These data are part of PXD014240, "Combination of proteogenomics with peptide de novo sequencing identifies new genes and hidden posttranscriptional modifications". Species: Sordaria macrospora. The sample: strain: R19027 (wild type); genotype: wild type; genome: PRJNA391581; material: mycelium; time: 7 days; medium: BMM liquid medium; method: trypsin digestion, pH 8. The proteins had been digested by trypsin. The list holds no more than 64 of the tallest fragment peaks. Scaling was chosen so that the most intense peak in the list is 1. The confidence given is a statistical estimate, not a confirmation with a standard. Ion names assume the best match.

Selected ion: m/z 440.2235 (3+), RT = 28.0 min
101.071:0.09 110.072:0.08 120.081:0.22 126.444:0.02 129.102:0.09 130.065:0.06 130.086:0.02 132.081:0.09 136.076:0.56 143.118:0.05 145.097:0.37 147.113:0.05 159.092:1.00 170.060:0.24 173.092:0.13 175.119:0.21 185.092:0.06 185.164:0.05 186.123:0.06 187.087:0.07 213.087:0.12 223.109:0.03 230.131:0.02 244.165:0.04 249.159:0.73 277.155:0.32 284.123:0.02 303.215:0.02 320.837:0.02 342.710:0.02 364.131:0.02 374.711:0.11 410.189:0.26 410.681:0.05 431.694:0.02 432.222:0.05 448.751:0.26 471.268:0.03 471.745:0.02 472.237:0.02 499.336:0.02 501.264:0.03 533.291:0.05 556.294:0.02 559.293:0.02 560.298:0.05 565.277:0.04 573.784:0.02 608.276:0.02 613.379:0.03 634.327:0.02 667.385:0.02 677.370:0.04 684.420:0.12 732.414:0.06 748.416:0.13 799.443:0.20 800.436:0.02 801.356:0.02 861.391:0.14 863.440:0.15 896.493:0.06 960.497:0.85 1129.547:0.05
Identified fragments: 175.12 (y1 +R), 303.22 (y2 +K), 677.37 (y5 +NM[Oxidation]L), 748.42 (y6 +A), 374.71 (y6²⁺), 863.44 (y7 +D), 432.22 (y7²⁺), 960.50 (y8 +P), 320.84 (y8³⁺), 573.78 (y9²⁺ +W), 173.09 (b2 +TA), 499.34 (y4-CH4SO), 613.38 (y5-CH4SO), 684.42 (y6-CH4SO), 342.71 (y6-CH4SO²⁺), 799.44 (y7-CH4SO), 896.49 (y8-CH4SO), 471.75 (y8-H2O²⁺), 472.24 (y8-NH3²⁺), 1129.55 (y9-NH3), 565.28 (y9-NH3²⁺), 145.10 (a2), 185.09 (int. PD-CO), 213.09 (int. PD), 284.12 (int. PDA), 159.09 (Imm-W)
Candidate sequences:
1. TAWPDANM[Oxidation]LKR, probability 0.99
PTMs: oxidation on M8; Chemical formula: C57H91N17O17S; Calculated monoisotopic mass: 1317.6500 Da; Precursor error: -1.0 ppm; Share of listed intensity explained: 49%; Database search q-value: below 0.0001; Species: Sordaria macrospora; Observed mass: 1317.649 Da; Stretches of unproven order: T1-A2, N7-L9